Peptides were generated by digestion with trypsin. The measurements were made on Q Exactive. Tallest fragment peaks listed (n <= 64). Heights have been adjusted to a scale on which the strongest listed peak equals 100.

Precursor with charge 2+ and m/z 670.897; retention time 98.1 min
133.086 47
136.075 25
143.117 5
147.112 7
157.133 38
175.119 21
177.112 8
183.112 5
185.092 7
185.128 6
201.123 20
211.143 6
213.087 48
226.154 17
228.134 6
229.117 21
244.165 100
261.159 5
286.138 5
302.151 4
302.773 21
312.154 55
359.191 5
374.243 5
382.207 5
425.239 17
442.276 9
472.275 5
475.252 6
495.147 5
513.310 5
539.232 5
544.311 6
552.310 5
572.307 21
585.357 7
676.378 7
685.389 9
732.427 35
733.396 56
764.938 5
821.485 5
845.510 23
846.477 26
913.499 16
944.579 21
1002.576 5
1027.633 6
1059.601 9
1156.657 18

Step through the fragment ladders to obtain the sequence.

The neutral mass is 1339.779 Da for the 2+ precursor at m/z 670.897.

We read the y series from the C-terminus, starting from water plus a proton (19.018):
y1 147.112: +128.094 = K
y2 244.165: +97.053 = P
y3 359.191: +115.026 = D
y4 472.275: +113.084 = L/I
y5 585.357: +113.082 = L/I
y6 732.427: +147.070 = F
y7 845.510: +113.083 = L/I
y8 944.579: +99.069 = V
y9 1059.601: +115.022 = D
y10 1156.657: +97.056 = P
From: last y ion; to: whole peptide (MH+); difference: 184.13 = possibly A + L/I

Together the steps give <184.13>PDVLFLLDPK, with each open stretch written as its mass. Any L could be I.

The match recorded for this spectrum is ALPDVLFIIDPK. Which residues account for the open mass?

184.13 Da is AL, whose residues add up to 184.121.
Total: 1339.775 Da calculated, 1339.779 Da from the precursor.

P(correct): 0.99
Interpreted peaks: y1 at 147.11 | a2 at 157.13 | b2 at 185.13 | y2-H2O at 226.15 | y2 at 244.17 | int(PDV) at 312.15 | y3 at 359.19 | int(LFI) at 374.24 | int(LPDV) at 425.24 | y4 at 472.28 | int(DVLF) at 475.25 | int(PDVLF) at 572.31 | y5 at 585.36 | int(PDVLFI) at 685.39 | y6 at 732.43 | y7 at 845.51 | y8 at 944.58 | y9 at 1059.60 | y10 at 1156.66